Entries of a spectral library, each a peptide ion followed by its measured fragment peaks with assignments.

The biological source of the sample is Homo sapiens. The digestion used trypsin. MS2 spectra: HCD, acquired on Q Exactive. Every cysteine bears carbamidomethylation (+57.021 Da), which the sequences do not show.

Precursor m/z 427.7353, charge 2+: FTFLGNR
- 60.045 : 52
- 70.066 : 138
- 72.082 : 107
- 74.061 : 33 = imm(T)
- 84.046 : 42
- 84.082 : 84
- 86.097 : 453 = imm(L/I)
- 88.040 : 41
- 102.057 : 28
- 110.073 : 45
- 120.082 : 1000 = imm(F)
- 129.103 : 90
- 130.088 : 32
- 136.078 : 28
- 141.104 : 42
- 147.114 : 60
- 159.093 : 47
- 175.121 : 97 = y(1)
- 176.109 : 291
- 186.094 : 38
- 189.089 : 38
- 201.126 : 38
- 203.125 : 41
- 215.105 : 78
- 217.086 : 30
- 221.131 : 413 = a(2)
- 221.179 : 28
- 231.115 : 76 = b(2)-H2O
- 249.125 : 115 = b(2)
- 272.137 : 43 = y(2)-NH3
- 289.166 : 32 = y(2)
- 300.936 : 28
- 311.178 : 28
- 402.248 : 41
- 457.282 : 65
- 459.273 : 292 = y(4)
- 556.357 : 43
- 606.343 : 529 = y(5)
- 707.393 : 167 = y(6)
- 717.365 : 42
Confidence: fairly high, 95%

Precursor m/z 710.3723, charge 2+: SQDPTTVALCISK
- 101.072 : 234 = imm(Q)
- 105.068 : 236
- 110.073 : 195
- 120.082 : 424
- 129.104 : 455 = y(1)-H2O
- 130.087 : 186 = y(1)-NH3
- 136.077 : 247
- 147.115 : 411 = y(1)
- 173.130 : 168
- 175.121 : 174
- 216.100 : 457 = b(2)
- 217.138 : 266
- 244.173 : 233
- 245.133 : 171
- 331.129 : 270 = b(3)
- 415.142 : 279
- 416.237 : 251
- 503.263 : 460
- 507.266 : 169 = y(4)
- 528.229 : 346
- 546.237 : 175
- 574.218 : 207
- 616.352 : 216
- 668.222 : 172
- 685.238 : 355
- 691.401 : 266
- 692.380 : 176
- 701.363 : 173 = parent-H2O++
- 703.384 : 743
- 718.344 : 237
- 784.368 : 232
- 790.463 : 171 = y(7)
- 802.451 : 1000
- 831.437 : 200
- 891.505 : 172 = y(8)
- 901.523 : 284
- 942.423 : 227
- 1089.609 : 496 = y(10)
- 1090.589 : 188
- 1204.633 : 244 = y(11)
Confidence: high, 99%

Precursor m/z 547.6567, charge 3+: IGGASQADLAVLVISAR
- 120.083 : 266
- 129.104 : 285
- 136.078 : 195
- 147.114 : 132
- 159.095 : 212
- 173.132 : 106 = internal IS-CO
- 175.120 : 266 = y(1)
- 185.168 : 323 = internal VL-CO
- 200.142 : 104 = a(3)
- 201.126 : 298 = internal IS
- 213.162 : 221 = internal VL
- 228.138 : 126 = b(3)
- 229.126 : 91
- 248.163 : 535
- 300.193 : 173 = internal VIS
- 316.168 : 93 = y(3)-NH3
- 333.192 : 390 = y(3)
- 347.236 : 172
- 407.214 : 102
- 446.278 : 981 = y(4)
- 475.272 : 128
- 487.306 : 115
- 524.268 : 106
- 545.349 : 1000 = y(5)
- 588.354 : 102
- 618.362 : 108
- 619.348 : 96
- 658.432 : 761 = y(6)
- 679.372 : 232
- 682.311 : 96 = b(8)-H2O
- 700.326 : 375 = b(8)
- 757.500 : 333 = y(7)
- 771.381 : 149
- 813.422 : 152 = b(9)
- 828.536 : 169 = y(8)
- 866.467 : 111
- 870.469 : 94
- 884.467 : 267 = b(10)
- 983.550 : 194
- 984.540 : 107
Confidence: high, 99%